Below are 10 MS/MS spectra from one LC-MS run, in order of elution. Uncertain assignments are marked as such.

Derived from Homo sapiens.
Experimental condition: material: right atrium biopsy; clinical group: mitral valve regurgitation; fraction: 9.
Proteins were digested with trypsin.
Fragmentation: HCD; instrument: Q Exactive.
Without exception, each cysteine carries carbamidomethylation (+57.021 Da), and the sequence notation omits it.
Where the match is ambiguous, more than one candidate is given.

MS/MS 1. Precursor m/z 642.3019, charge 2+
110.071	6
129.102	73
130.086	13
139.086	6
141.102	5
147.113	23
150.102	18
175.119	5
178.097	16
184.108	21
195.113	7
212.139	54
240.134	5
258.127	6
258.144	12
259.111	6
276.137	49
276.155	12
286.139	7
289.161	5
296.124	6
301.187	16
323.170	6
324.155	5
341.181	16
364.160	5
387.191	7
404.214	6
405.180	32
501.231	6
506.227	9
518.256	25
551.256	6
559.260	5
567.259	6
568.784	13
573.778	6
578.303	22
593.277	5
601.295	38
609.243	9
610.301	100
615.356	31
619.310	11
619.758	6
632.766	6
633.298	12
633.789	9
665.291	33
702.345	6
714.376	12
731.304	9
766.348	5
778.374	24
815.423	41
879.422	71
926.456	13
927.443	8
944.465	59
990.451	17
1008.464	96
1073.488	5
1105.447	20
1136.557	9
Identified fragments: 175.119 is y1 +R, 665.291 is y5, 879.422 is y7 +LT, 405.180 is b3 +W[Trp->Kynurenin]VD, 518.256 is b4 +L, 619.310 is b5 +T, 766.348 is b6 +M[Oxidation], 501.231 is y4-NH3, 702.345 is y6-CH4SO, 815.423 is y7-CH4SO, 601.295 is b5-H2O, 610.301 is p-CH4SO²⁺, 633.298 is p-H2O²⁺, 633.789 is p-NH3²⁺
Suggested sequence: W[Trp->Kynurenin]VDLTM[Oxidation]DDIR
Probability: 0.85
Molecular formula: C54H86N14O20S; Calculated mass: 1282.5864 Da; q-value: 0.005

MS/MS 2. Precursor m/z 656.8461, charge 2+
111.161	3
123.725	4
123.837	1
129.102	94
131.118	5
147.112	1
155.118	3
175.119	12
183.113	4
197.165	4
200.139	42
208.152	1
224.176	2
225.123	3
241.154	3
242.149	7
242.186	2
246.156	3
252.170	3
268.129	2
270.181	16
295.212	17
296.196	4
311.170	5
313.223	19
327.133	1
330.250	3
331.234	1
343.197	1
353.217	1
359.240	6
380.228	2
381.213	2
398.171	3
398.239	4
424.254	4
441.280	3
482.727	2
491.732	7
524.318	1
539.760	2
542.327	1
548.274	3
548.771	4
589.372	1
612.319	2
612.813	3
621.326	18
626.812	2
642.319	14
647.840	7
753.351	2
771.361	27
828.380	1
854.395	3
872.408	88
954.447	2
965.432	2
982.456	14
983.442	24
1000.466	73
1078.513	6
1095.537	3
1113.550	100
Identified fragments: 175.119 is y1 +R, 246.156 is y2 +A, 359.240 is y3 +L, 642.319 is y6 +N[Ammonia-loss]GE, 771.361 is y7 +E, 872.408 is y8 +T, 1000.466 is y9 +Q, 1113.550 is y10 +L, 621.326 is y11²⁺ +K, 200.139 is b2 +AK, 313.223 is b3 +L, 441.280 is b4 +Q, 542.327 is b5 +T, 954.447 is b9, 753.351 is y7-H2O, 854.395 is y8-H2O, 982.456 is y9-H2O, 983.442 is y9-NH3, 491.732 is y9-H2O²⁺, 1095.537 is y10-H2O, 548.274 is y10-H2O²⁺, 548.771 is y10-NH3²⁺, 612.319 is y11-H2O²⁺, 612.813 is y11-NH3²⁺, 183.113 is b2-NH3, 295.212 is b3-H2O, 296.196 is b3-NH3, 424.254 is b4-NH3, 524.318 is b5-H2O, 647.840 is p-H2O²⁺, 242.149 is int. LQ, 242.186 is int. KL, 343.197 is int. LQT
Suggested sequence: AKLQTEN[Ammonia-loss]GELAR
Probability: 0.70

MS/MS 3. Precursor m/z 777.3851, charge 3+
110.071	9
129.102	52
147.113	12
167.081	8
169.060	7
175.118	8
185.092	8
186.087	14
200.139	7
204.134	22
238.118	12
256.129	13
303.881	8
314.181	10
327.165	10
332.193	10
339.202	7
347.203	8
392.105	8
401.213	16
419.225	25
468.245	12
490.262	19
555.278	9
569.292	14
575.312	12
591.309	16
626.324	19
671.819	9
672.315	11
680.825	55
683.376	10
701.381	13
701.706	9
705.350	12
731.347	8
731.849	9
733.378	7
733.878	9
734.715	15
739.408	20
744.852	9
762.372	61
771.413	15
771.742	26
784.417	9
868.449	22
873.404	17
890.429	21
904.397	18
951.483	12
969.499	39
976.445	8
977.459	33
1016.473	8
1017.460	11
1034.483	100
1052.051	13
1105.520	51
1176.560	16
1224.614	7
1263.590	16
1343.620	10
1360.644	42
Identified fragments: 147.113 is y1 +K, 204.134 is y2 +G, 332.193 is y3 +Q, 419.225 is y4 +S, 490.262 is y5 +A, 591.309 is y6 +T, 705.350 is y7 +N, 762.372 is y8 +G, 890.429 is y9 +Q, 977.459 is y10 +S, 1034.483 is y11 +G, 1105.520 is y12 +A, 1176.560 is y13 +A, 1263.590 is y14 +S, 1360.644 is y15 +P, 680.825 is y15²⁺, 731.347 is y16²⁺ +T, 186.087 is b2 +GQ, 314.181 is b3 +K, 401.213 is b4 +S, 626.324 is b7 +PGA, 739.408 is b8 +L, 868.449 is b9 +E, 969.499 is b10 +T, 1224.614 is b13 +PSA, 129.102 is y1-H2O, 873.404 is y9-NH3, 1016.473 is y11-H2O, 1017.460 is y11-NH3, 1343.620 is y15-NH3, 671.819 is y15-H2O²⁺, 672.315 is y15-NH3²⁺, 169.060 is b2-NH3, 951.483 is b10-H2O, 167.081 is int. SP-H2O, 185.092 is int. SP, 238.118 is int. PSA-H2O, 256.129 is int. PSA, 327.165 is int. PSAA, 339.202 is int. PGAL, 468.245 is int. PGALE, 569.292 is int. PGALET, 731.849 is y16²⁺ isotope
Suggested sequence: GQKSPGALETPSAAGSQGNTASQGK picked at isotope +1
Probability: 0.99
Molecular formula: C94H157N31O38; Calculated mass: 2328.1306 Da; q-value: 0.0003

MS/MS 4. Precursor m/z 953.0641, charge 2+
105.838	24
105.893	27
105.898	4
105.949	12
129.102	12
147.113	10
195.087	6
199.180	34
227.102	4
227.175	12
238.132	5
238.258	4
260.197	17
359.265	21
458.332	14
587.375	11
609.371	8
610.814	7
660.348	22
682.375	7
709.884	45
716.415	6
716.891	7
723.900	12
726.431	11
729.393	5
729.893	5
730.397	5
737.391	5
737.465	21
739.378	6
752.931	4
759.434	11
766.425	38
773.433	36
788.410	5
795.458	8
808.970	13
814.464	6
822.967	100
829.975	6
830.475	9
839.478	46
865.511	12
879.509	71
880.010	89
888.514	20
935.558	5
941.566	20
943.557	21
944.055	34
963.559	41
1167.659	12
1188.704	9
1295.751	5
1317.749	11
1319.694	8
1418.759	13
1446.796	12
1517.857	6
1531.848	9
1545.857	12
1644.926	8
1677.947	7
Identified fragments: 147.113 is y1 +K, 260.197 is y2 +L, 359.265 is y3 +V, 458.332 is y4 +V, 587.375 is y5 +E, 716.415 is y6 +E, 941.566 is y8 +PK, 1167.659 is y10 +PE, 1295.751 is y11 +K, 726.431 is y12²⁺ +R, 1677.947 is y14 +PE, 839.478 is y14²⁺, 227.175 is b2 +LL, 609.371 is b5 +PER, 737.465 is b6 +K, 963.559 is b8 +PE, 1188.704 is b10 +PK, 1317.749 is b11 +E, 1446.796 is b12 +E, 723.900 is b12²⁺, 1545.857 is b13 +V, 773.433 is b13²⁺, 1644.926 is b14 +V, 822.967 is b14²⁺, 879.509 is b15²⁺ +L, 129.102 is y1-H2O, 830.475 is y14-H2O²⁺, 199.180 is a2, 935.558 is a8, 1517.857 is a13, 943.557 is p-H2O²⁺, 944.055 is p-NH3²⁺, 227.102 is int. PE, 682.375 is int. PKEEVV, 737.391 is int. PERKPE, 880.010 is b15²⁺ isotope
Suggested sequence: LLPERKPEPKEEVVLK picked at isotope +1
Probability: 0.99
Molecular formula: C87H150N22O25; Calculated mass: 1903.1142 Da; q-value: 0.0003

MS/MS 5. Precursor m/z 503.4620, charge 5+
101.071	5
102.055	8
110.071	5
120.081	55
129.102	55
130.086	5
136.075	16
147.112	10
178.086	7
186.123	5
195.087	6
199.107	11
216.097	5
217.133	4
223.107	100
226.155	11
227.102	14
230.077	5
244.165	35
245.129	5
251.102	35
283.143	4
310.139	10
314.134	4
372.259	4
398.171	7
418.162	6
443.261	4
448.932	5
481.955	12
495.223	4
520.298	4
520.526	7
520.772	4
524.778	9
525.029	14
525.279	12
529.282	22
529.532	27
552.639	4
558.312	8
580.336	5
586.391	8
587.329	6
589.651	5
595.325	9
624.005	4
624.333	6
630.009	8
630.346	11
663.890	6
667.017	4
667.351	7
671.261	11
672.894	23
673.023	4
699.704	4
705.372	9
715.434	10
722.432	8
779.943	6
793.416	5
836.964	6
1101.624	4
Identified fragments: 147.112 is y1 +K, 244.165 is y2 +P, 372.259 is y3 +K, 586.391 is y5 +TL, 715.434 is y6 +E, 580.336 is y10²⁺, 672.894 is y12²⁺ +GK, 448.932 is y12³⁺, 722.432 is y13²⁺ +V, 481.955 is y13³⁺, 779.943 is y14²⁺ +D, 520.298 is y14³⁺, 836.964 is y15²⁺ +N, 558.312 is y15³⁺, 630.009 is y17³⁺ +SQ, 673.023 is y18³⁺ +E, 705.372 is y19³⁺ +P, 251.102 is b2 +SY, 398.171 is b3 +F, 495.223 is b4 +P, 129.102 is y1-H2O, 130.086 is y1-NH3, 226.155 is y2-H2O, 663.890 is y12-H2O²⁺, 223.107 is a2, 186.123 is int. GK, 199.107 is int. PE-CO, 216.097 is int. SQ, 217.133 is int. FP-CO, 227.102 is int. PE, 230.077 is int. ND, 245.129 is int. FP, 314.134 is int. PES, 671.261 is int. PESQND, 101.071 is Imm-Q, 102.055 is Imm-E, 120.081 is Imm-F, 136.075 is Imm-Y, 630.346 is y17³⁺ isotope
Suggested sequence: SYFPESQNDVGKQSTKETLKPK picked at isotope +2
Probability: 0.99
Molecular formula: C110H175N29O38; Calculated mass: 2510.2653 Da; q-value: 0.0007

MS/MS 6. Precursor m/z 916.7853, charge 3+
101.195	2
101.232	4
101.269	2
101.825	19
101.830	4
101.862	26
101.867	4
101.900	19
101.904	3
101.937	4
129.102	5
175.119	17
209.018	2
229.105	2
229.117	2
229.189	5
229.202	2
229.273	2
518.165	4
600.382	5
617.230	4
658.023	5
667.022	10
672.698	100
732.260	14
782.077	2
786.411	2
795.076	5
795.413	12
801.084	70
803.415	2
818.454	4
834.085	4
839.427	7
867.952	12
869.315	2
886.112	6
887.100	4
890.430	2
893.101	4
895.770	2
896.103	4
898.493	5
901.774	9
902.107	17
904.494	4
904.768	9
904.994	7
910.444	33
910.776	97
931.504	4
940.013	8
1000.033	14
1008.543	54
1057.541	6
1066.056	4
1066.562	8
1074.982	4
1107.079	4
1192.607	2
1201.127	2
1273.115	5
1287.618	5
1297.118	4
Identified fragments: 175.119 is y1 +R, 600.382 is y5, 818.454 is y13²⁺, 904.494 is y15²⁺ +AT, 940.013 is y16²⁺ +A, 1008.543 is y17²⁺ +H, 1066.056 is y18²⁺ +D, 1201.127 is y21²⁺ +GNV, 801.084 is y21³⁺, 839.427 is y22³⁺ +D, 518.165 is b5, 617.230 is b6 +V, 732.260 is b7 +D, 869.315 is b8 +H, 931.504 is y16-NH3²⁺, 1000.033 is y17-NH3²⁺, 1057.541 is y18-NH3²⁺, 1107.079 is y19-NH3²⁺, 1192.607 is y21-NH3²⁺, 910.444 is p-H2O³⁺, 910.776 is p-NH3³⁺, 904.994 is y15²⁺ isotope, 1066.562 is y18²⁺ isotope
Suggested sequence: ACDGNVDHAATHITNRREELAQIR picked at isotope +1
Probability: 0.90
Molecular formula: C111H183N41O39S; Calculated mass: 2746.3318 Da; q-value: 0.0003

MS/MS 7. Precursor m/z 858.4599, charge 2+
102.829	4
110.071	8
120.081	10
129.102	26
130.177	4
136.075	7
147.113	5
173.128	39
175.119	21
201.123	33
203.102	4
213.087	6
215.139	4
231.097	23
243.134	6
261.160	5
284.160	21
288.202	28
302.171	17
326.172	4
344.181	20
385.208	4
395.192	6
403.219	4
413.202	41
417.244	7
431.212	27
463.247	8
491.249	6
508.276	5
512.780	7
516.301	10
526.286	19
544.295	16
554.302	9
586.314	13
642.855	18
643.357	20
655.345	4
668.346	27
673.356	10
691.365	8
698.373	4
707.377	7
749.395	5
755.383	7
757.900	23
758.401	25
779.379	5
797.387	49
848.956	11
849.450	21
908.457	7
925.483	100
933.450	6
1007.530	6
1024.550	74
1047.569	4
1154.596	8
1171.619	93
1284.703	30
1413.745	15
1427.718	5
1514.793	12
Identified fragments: 175.119 is y1 +R, 288.202 is y2 +L, 417.244 is y3 +E, 554.302 is y4 +H, 668.346 is y5 +N, 797.387 is y6 +E, 925.483 is y7 +K, 463.247 is y7²⁺, 1024.550 is y8 +V, 512.780 is y8²⁺, 1171.619 is y9 +F, 586.314 is y9²⁺, 1284.703 is y10 +L, 642.855 is y10²⁺, 1413.745 is y11 +E, 707.377 is y11²⁺, 1514.793 is y12 +T, 757.900 is y12²⁺, 201.123 is b2 +SL, 302.171 is b3 +T, 431.212 is b4 +E, 544.295 is b5 +L, 691.365 is b6 +F, 1047.569 is b9 +VKE, 1427.718 is b12 +NHE, 779.379 is y6-H2O, 908.457 is y7-NH3, 1007.530 is y8-NH3, 1154.596 is y9-NH3, 698.373 is y11-H2O²⁺, 284.160 is b3-H2O, 413.202 is b4-H2O, 526.286 is b5-H2O, 673.356 is b6-H2O, 173.128 is a2, 403.219 is a4, 516.301 is a5, 848.956 is p-H2O²⁺, 849.450 is p-NH3²⁺, 203.102 is int. TE-CO, 213.087 is int. TE-H2O, 215.139 is int. LT, 231.097 is int. TE, 243.134 is int. EL, 261.160 is int. LF, 326.172 is int. LTE-H2O, 344.181 is int. LTE, 491.249 is int. TELF, 110.071 is Imm-H, 120.081 is Imm-F, 643.357 is y10²⁺ isotope, 758.401 is y12²⁺ isotope
Suggested sequence: SLTELFVKENHELR picked at isotope +1
Probability: 0.99
Molecular formula: C76H123N21O24; Calculated mass: 1713.9050 Da; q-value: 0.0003

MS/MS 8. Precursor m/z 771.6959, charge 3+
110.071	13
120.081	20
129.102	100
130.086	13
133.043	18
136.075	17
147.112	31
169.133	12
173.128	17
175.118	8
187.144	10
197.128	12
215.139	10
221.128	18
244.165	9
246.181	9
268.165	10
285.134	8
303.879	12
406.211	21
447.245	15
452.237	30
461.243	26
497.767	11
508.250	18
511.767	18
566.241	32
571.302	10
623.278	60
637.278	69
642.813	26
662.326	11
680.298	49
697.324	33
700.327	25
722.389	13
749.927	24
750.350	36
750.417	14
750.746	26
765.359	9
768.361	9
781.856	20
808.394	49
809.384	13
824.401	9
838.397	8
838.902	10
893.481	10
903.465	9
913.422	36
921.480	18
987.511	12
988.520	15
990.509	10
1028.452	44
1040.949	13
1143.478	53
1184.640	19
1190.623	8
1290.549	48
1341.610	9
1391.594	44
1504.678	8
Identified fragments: 147.112 is y1 +K, 246.181 is y2 +V, 406.211 is y3 +C, 566.241 is y4 +C, 637.278 is y5 +A, 913.422 is y7 +YI, 1028.452 is y8 +D, 1143.478 is y9 +D, 1290.549 is y10 +F, 1391.594 is y11 +T, 1504.678 is y12 +I, 508.250 is b4, 623.278 is b5 +N[Deamidated], 680.298 is b6 +G, 808.394 is b7 +K, 921.480 is b8 +I, 461.243 is b8²⁺, 511.767 is b9²⁺ +T, 642.813 is b11²⁺ +FD, 700.327 is b12²⁺ +D, 781.856 is b13²⁺ +Y, 838.397 is b14²⁺ +I, 129.102 is y1-H2O, 130.086 is y1-NH3, 903.465 is b8-H2O, 452.237 is b8-H2O²⁺, 893.481 is a8, 765.359 is p-H2O³⁺, 187.144 is int. IT-CO, 197.128 is int. IT-H2O, 215.139 is int. IT, 120.081 is Imm-F, 133.043 is Imm-C(cam), 136.075 is Imm-Y, 838.902 is b14²⁺ isotope
Suggested sequence: RYSTN[Deamidated]GKITFDDYIACCVK picked at isotope +1
Probability: 0.90
Molecular formula: C100H154N26O33S2; Calculated mass: 2311.0613 Da

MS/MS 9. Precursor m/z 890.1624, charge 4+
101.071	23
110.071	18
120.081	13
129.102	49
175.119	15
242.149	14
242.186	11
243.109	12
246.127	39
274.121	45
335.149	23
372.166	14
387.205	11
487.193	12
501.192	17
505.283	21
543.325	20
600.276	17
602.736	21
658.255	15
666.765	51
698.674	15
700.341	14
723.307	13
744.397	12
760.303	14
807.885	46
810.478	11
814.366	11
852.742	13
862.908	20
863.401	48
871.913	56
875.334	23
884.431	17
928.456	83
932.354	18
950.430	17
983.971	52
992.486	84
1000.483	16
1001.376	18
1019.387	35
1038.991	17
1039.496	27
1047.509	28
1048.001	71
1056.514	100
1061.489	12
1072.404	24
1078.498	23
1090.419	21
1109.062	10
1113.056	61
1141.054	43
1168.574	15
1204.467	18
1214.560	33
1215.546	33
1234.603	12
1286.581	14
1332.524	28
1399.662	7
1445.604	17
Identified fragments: 175.119 is y1 +R, 335.149 is y2 +C, 950.430 is y7, 1078.498 is y8 +Q, 1215.546 is y9 +H, 1286.581 is y10 +A, 1399.662 is y11 +L, 700.341 is y11²⁺, 807.885 is y13²⁺ +SQ, 871.913 is y14²⁺ +Q, 928.456 is y15²⁺ +L, 992.486 is y16²⁺ +Q, 1056.514 is y17²⁺ +Q, 1113.056 is y18²⁺ +L, 372.166 is b3 +AYH, 487.193 is b4 +D, 600.276 is b5 +L, 760.303 is b6 +C, 875.334 is b7 +D, 932.354 is b8 +G, 1019.387 is b9 +S, 1090.419 is b10 +A, 1204.467 is b11 +N, 602.736 is b11²⁺, 1332.524 is b12 +Q, 666.765 is b12²⁺, 1445.604 is b13 +L, 723.307 is b13²⁺, 862.908 is y14-H2O²⁺, 863.401 is y14-NH3²⁺, 983.971 is y16-NH3²⁺, 1047.509 is y17-H2O²⁺, 1048.001 is y17-NH3²⁺, 1168.574 is y19-NH3²⁺, 1001.376 is b9-H2O, 501.192 is b9-H2O²⁺, 1072.404 is b10-H2O, 658.255 is b12-NH3²⁺, 242.149 is int. QL, 243.109 is int. NQ, 246.127 is int. LC-CO, 274.121 is int. LC, 101.071 is Imm-Q, 110.071 is Imm-H
Suggested sequence: AYHDLCDGSANQLQQLQSQLAHQTEQKECR picked at isotope +1
Probability: 0.99
Molecular formula: C145H230N48O53S2; Calculated mass: 3555.6219 Da; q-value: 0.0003

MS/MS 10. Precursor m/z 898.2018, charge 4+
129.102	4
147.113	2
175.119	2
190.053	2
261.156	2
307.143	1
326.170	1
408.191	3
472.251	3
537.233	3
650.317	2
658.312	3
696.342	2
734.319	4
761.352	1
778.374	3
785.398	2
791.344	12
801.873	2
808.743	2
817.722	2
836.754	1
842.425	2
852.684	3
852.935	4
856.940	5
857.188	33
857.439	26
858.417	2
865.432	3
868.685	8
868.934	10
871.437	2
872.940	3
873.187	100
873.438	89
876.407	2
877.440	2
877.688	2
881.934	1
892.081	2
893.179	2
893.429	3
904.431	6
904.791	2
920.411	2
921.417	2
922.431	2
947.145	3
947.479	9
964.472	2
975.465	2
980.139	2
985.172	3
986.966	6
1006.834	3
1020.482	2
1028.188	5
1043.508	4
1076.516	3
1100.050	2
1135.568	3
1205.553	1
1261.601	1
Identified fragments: 175.119 is y1 +R, 734.319 is y6, 791.344 is y7 +G, 904.431 is y8 +L, 975.465 is y9 +A, 1076.516 is y10 +T, 1205.553 is y11 +E, 872.940 is y16²⁺, 801.873 is b14²⁺, 858.417 is b15²⁺ +L, 986.966 is b17²⁺ +QE, 658.312 is b17³⁺, 1043.508 is b18²⁺ +L, 1100.050 is b19²⁺ +L, 1135.568 is b20²⁺ +A, 873.438 is y16²⁺ isotope
Suggested sequence: M[Oxidation]GATKEEREDTPIQLQELLALETALGGQCVDR picked at isotope +2
Probability: 0.90
Molecular formula: C149H251N43O55S2; Calculated mass: 3586.7607 Da; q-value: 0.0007